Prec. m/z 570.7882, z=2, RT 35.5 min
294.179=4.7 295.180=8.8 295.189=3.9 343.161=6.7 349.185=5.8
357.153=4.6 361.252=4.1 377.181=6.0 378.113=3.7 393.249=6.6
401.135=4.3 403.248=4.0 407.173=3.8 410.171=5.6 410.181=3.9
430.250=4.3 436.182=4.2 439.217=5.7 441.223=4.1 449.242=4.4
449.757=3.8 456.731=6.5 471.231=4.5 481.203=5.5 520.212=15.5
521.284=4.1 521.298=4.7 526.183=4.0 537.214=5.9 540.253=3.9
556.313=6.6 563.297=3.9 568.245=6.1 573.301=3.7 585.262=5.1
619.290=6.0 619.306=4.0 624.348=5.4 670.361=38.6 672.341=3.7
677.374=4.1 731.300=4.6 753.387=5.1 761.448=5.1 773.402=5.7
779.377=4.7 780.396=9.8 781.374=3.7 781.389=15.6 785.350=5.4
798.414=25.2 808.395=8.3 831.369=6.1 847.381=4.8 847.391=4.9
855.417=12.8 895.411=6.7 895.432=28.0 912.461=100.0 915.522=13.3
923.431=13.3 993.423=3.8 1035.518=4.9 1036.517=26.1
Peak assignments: 294.179 -> y2, 393.249 -> y3, 556.313 -> y4, 670.361 -> y5, 798.414 -> y6, 912.461 -> y7, 456.731 -> y7++, 343.161 -> b3, 585.262 -> b5, 847.391 -> b7, 781.389 -> y6-NH3, 895.432 -> y7-NH3, 731.300 -> b6-NH3, 357.153 -> int(NQN), 377.181 -> int(NYV), 520.212 -> int(NQNY)
Possible identities:
* DINQNYVFK: 99%
Mods: none
Elemental formula: C52H77N13O16
Theoretical neutral mass: 1139.5611 Da
Error: +0.6 ppm
Intensity explained: 50%
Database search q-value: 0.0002
Protein match: SCP2 domain-containing protein (NEF87_001315, A0ABY6HND2)
Protein positions: 81-89
Species: Candidatus Lokiarchaeum

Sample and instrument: This one is from Candidatus Lokiarchaeum ossiferum. Experimental condition: material: formaldehyde-crosslinked cell lysate; treatment: anti-Lokiactin antibody pull-down; extract: immunoprecipitation, on-bead digest. Cleaved with trypsin. MS used: timsTOF HT.